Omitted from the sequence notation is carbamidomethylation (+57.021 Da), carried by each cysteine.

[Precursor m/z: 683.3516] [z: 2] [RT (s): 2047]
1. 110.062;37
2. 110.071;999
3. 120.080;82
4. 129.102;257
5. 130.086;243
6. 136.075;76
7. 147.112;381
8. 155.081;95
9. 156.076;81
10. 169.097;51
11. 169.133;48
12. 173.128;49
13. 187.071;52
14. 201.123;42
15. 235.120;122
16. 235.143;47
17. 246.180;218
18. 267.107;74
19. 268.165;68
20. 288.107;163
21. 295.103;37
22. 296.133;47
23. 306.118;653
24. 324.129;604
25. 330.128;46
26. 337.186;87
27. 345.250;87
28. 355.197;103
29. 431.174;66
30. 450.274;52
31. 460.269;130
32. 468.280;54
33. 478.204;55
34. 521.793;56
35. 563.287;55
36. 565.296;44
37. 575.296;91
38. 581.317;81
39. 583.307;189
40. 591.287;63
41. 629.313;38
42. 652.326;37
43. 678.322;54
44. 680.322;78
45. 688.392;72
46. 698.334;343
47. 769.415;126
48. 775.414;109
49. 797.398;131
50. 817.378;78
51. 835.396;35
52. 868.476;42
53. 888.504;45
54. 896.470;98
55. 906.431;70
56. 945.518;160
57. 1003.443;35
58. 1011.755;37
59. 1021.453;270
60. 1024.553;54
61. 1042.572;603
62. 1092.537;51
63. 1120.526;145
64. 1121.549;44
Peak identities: y(1) = 147.112 | y(2) = 246.180 | y(3) = 345.250 | y(4) = 460.269 | y(5) = 575.296 | y(6) = 688.392 | y(7) = 775.414 | y(8) = 888.504 | y(9) = 945.518 | y(10) = 1042.572 | y(10)++ = 521.793 | b(2) = 187.071 | b(3) = 324.129 | b(5) = 478.204 | b(6) = 591.287 | b(7) = 678.322 | b(9) = 906.431 | b(10) = 1021.453 | b(11) = 1120.526 | y(1)-H2O = 129.102 | y(1)-NH3 = 130.086 | y(10)-H2O = 1024.553 | y(11)-H2O++ = 581.317 | b(3)-H2O = 306.118 | b(10)-H2O = 1003.443 | a(3) = 296.133 | int. PG = 155.081 | int. LS-CO = 173.128 | int. LS = 201.123 | int. HP = 235.120 | int. EH = 267.107 | int. PGL = 268.165 | int. DDV = 330.128 | int. PGLS = 355.197 | int. SIDD = 431.174 | int. PGLSI = 468.280 | int. PGLSID = 583.307 | immonium H = 110.071
What it could be: {"GEHPGLSIDDVVK": "99%"}
Modified residues: none | Molecular formula: C59H96N16O21 | Theoretical neutral mass: 1364.6936 Da | Bonds covered: 11 of 12 | Precursor neutral mass: 1364.689 Da

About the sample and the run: Fragmentation method: HCD. The sample consists of synthetic peptides.